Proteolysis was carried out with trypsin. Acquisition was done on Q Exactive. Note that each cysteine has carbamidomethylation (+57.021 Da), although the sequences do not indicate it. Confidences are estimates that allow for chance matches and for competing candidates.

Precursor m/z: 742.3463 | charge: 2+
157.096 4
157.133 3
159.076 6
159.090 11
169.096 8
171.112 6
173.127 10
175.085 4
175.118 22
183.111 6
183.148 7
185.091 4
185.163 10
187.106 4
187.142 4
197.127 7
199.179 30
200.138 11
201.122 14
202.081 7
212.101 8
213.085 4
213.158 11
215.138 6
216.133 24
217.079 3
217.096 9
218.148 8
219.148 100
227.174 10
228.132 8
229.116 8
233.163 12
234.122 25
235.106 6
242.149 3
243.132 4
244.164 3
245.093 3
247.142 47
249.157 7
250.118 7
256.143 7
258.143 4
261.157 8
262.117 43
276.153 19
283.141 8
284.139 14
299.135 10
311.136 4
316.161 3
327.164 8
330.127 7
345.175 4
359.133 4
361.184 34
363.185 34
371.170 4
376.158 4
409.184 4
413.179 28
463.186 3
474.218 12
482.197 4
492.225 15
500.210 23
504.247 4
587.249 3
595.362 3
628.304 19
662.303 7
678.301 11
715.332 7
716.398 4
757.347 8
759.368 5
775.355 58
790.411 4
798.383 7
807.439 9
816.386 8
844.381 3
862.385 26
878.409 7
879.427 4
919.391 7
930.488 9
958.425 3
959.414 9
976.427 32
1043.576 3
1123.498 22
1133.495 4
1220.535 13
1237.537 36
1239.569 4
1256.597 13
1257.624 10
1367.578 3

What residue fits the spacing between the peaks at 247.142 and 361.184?
The distance between the peaks is 114.042, which fits the residue mass of asparagine (N), 114.043.

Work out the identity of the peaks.
276.15  y2 +KE
363.19  y3 +S
492.23  y4 +E
678.30  y5 +W
775.36  y6 +P
862.39  y7 +S
976.43  y8 +N
1123.50  y9 +F
1237.54  y10 +N
247.14  b2 +VF
361.18  b3 +N
258.14  y2-H2O
345.18  y3-H2O
474.22  y4-H2O
757.35  y6-H2O
844.38  y7-H2O
958.43  y8-H2O
1367.58  y11-NH3
219.15  a2
157.10  internal-SP-CO
185.09  internal-SP
202.08  internal-NS
216.13  internal-SK
217.08  internal-ES
234.12  internal-FN-CO
256.14  internal-PW-CO
262.12  internal-FN
284.14  internal-PW
371.17  internal-SPW
376.16  internal-NFN
409.18  internal-FNF
413.18  internal-PWE
463.19  internal-NFNS
500.21  internal-SPWE
628.30  internal-PWESK
159.09  imm. W

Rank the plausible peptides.
#1 VFNFNSPWESKE (99%)

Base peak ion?
m/z 219.148, ion a2, the first 2 residues (VF), charge 1+, minus CO.

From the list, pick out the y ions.
y2, y3, y4, y5, y6, y7, y8, y9 and y10.

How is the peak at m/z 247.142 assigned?
The ion observed at m/z 247.142 is b2. It represents the first 2 residues (VF), charge 1+.

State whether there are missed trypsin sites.
Uncut after K11; total 1.